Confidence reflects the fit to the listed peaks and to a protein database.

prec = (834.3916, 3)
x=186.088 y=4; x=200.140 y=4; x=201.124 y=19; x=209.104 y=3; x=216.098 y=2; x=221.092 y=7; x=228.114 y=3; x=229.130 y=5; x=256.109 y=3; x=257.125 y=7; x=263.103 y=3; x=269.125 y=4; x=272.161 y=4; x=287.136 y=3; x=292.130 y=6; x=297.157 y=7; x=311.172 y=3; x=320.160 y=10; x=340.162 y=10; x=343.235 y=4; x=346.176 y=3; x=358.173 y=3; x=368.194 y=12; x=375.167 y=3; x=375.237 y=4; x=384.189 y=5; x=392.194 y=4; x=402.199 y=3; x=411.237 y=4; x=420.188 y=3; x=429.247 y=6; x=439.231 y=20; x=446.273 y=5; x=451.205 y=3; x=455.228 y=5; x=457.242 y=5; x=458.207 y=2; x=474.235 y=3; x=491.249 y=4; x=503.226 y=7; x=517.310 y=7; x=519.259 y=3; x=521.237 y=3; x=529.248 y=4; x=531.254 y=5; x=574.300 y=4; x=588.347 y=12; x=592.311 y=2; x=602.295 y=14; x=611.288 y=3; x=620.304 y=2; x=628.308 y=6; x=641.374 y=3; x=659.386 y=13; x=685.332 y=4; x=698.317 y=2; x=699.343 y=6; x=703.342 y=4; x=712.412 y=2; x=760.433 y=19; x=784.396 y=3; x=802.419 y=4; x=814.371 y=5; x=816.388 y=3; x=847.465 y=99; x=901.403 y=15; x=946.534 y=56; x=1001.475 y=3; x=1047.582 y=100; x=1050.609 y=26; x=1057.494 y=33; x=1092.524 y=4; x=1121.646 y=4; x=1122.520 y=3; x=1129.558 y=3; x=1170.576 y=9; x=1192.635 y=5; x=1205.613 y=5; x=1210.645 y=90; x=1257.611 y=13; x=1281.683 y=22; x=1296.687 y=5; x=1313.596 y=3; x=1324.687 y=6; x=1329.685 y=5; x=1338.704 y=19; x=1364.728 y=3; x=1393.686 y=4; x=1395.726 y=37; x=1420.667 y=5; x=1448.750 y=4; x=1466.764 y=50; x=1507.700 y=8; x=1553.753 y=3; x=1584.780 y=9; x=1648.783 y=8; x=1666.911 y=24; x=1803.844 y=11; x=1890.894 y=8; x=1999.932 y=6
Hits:
- YGVYQSPAQSYSIGVSDAHAASDK [very high]
PTMs: none
Chemical formula: C109H161N29O39
Theoretical neutral mass: 2500.1506 Da
Mass error: +0.9 ppm
Intensity explained: 15%
Protein match: Eisosome protein 1 (EIS1, Q05050)
Protein positions: 67-90
Species: Saccharomyces cerevisiae
Observed mass: 2500.153 Da
Residues whose order the peaks leave open: Y1-G2, Y4-Q5, P7-Q9, G14-V15, A20-K24
Fragment annotation: 221.092 b2; 320.160 b3; 402.199 y4-H2O; 451.205 y9^2; 491.249 y5; 529.248 y11^2; 611.288 b5; 620.304 y13-H2O^2; 628.308 y6; 698.317 b6; 699.343 y7; 814.371 y8; 901.403 y9; 1001.475 y20-NH3^2; 1057.494 y11; 1170.576 y12; 1257.611 y13; 1313.596 b12-H2O; 1420.667 y14; 1507.700 y15; 1803.844 y18; 1890.894 y19

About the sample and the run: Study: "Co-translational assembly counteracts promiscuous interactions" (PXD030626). Organism of origin: Saccharomyces cerevisiae. The study asks whether structural motifs in yeast nucleoporins drive co-translational assembly of nuclear pore subcomplexes. Quantitative mass spectrometry of StrepII-tagged Nsp1 pull-downs compared complex composition between Nup57 wild-type and Nup57 mutant strains (alpha-beta domain deletion and CCS1 chimeras with Nup82). The sample: material: affinity pull-down eluate. Enzymatic digestion was performed using trypsin. Instrument | Orbitrap Fusion Lumos. Peaks come from MaxQuant's processed lists, in which most multiply charged fragments are given as 1+.